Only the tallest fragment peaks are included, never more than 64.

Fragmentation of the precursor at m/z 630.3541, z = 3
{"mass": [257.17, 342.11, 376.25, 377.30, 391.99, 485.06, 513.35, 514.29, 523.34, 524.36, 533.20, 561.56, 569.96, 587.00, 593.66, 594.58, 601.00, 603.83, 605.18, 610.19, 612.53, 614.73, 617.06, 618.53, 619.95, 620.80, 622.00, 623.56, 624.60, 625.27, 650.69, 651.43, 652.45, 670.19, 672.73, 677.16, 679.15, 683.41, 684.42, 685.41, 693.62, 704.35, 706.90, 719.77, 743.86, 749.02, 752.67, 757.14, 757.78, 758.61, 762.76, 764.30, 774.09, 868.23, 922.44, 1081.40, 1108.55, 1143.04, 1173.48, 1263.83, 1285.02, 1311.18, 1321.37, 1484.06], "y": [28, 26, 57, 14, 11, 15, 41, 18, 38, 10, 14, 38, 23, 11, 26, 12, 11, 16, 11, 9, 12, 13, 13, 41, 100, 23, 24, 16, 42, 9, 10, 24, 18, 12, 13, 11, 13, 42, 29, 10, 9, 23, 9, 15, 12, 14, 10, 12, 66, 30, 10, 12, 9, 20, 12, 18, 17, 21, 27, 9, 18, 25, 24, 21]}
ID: [TMT6plex]-IFVN[Deamidated]GC[Carbamidomethyl]WVGIHK[TMT6plex]
Confidence: probable
PTMs: a TMT 6/10/11-plex tag on the N-terminus, deamidation on N4, carbamidomethylation on C6 and a TMT 6/10/11-plex tag on K12 | Calculated monoisotopic mass: 1888.0435 Da | Mass error: -1.6 ppm | Explained intensity: 34% | Bonds covered: 8 of 11 | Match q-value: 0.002 | Source protein: DNA-directed RNA polymerase II subunit RPB2 (POLR2B, P30876) | Observed mass: 1888.040 Da | Order taken from the database: F2-V3, G5-C6, G9-I10
Interpreted peaks: b11²⁺ at 757.78, y1 at 376.25, p-H2O³⁺ at 624.60, y4 at 683.41, y2 at 513.35, a3 at 561.56, y2²⁺ at 257.17, y8²⁺ at 593.66, b4 at 704.35, y2 13C at 514.29, b8²⁺ at 603.83, y6²⁺ at 485.06, y1 13C at 377.30, y5²⁺ at 391.99, y9²⁺ at 650.69, y11²⁺ at 774.09

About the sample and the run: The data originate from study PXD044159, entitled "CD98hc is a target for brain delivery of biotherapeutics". Organism: Homo sapiens. Proteins were digested with trypsin. Mass spectrometer: Orbitrap Fusion. Fragmentation method: CID. Fragment masses are of low resolution, good to about 0.5 m/z.